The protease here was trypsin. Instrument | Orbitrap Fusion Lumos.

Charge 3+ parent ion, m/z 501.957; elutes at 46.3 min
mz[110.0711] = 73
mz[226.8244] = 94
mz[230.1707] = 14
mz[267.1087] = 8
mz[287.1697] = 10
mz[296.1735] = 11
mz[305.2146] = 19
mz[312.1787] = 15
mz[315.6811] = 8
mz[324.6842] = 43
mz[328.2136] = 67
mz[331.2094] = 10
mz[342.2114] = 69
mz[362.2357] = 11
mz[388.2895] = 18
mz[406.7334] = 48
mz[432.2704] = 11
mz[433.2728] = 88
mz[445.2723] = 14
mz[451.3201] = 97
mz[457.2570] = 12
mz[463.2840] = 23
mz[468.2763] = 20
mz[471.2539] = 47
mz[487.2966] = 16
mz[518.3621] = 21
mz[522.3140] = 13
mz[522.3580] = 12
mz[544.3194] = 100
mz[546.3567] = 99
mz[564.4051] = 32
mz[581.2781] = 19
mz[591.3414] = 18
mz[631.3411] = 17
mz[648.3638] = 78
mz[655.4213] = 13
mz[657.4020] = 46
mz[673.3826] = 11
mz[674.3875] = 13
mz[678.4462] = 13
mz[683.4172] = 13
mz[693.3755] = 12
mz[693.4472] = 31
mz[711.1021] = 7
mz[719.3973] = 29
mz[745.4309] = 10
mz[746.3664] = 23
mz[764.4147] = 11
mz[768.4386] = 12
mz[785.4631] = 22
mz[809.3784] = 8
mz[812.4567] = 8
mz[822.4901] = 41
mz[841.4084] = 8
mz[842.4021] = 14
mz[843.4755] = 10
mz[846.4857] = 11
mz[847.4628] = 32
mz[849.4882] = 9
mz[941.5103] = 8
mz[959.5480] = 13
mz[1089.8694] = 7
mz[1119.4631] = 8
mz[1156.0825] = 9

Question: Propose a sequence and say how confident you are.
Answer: [TMTpro]-GTQGAQLGGVGVR
Assignment confidence: 99%

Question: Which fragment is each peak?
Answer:
ion	m/z
y3	331.2094
y5	487.2966
y6	544.3194
y7	657.4020
y8	785.4631
y10(2+)	457.2570
b1	362.2357
b2	463.2840
b3	591.3414
b4	648.3638
b5	719.3973
b6	847.4628
y8-NH3	768.4386
b2-H2O	445.2723
b4-NH3	631.3411
intact tag	305.2146
Probably co-isolated: [TMTpro]-QLHEELK[TMTpro], 3+, precursor 502.30. Ions: y1 451.3201, b2 546.3567, y2 564.4051, b3 683.4172, y3 693.4472, b4 812.4567, y4 822.4901, y5 959.5480